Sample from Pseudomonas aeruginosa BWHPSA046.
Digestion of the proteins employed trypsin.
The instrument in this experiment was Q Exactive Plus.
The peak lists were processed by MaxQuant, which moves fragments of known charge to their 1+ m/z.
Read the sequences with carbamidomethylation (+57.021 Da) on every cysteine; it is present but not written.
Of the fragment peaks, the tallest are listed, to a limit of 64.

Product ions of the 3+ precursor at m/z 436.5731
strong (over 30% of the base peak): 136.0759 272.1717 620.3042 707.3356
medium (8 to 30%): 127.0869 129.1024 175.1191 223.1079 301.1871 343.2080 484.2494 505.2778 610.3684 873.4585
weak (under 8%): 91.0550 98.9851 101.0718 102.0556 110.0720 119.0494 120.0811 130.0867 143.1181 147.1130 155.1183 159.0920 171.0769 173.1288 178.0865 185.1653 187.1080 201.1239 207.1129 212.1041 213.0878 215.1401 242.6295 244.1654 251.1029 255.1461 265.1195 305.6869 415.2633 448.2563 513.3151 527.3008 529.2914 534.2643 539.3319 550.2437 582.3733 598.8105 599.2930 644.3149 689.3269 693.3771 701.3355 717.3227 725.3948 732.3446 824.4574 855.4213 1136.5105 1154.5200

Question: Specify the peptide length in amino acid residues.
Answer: Its length is 12 residues.

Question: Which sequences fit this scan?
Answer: VSRPVAVDPDPR, firm, 99%

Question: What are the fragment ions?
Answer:
y_2	272.1717
b_6	610.3684
y_1	175.1191
b_3	343.2080
y_4	484.2494
y_4 2+	242.6295
b_8	824.4574
b_5	539.3319
a_6	582.3733
y_2-NH3	255.1461
b_6 2+	305.6869
b_2	187.1080